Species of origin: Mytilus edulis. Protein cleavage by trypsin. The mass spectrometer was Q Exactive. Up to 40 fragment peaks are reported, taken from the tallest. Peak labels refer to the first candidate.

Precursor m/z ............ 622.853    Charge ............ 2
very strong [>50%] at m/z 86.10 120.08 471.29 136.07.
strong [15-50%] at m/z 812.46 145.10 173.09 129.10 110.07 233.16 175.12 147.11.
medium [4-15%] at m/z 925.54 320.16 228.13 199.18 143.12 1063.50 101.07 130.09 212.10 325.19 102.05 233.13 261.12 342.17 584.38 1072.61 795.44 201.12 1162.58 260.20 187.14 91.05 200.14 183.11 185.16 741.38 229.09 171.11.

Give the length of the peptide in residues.
Peptide length = 11 residues.

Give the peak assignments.
147.11 y1, 260.20 y2, 471.29 y4, 584.38 y5, 812.46 y7, 925.54 y8, 1072.61 y9, 173.09 b2, 320.16 b3, 129.10 y1-H2O, 130.09 y1-NH3, 795.44 y7-NH3, 145.10 a2, 200.14 internal-IN-CO, 212.10 internal-PN, 228.13 internal-IN, 229.09 internal-NN, 325.19 internal-NLP, 342.17 internal-INN, 86.10 imm. L/I, 120.08 imm. F

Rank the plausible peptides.
TAFINNLPNLK - secure, 99%

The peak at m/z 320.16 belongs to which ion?
m/z 320.16 is b3: the first 3 residues (TAF), charge 1+.

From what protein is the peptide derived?
endothelin-converting enzyme 1 (MEDL_24137, A0A8S3RYZ5), residues 372 to 382.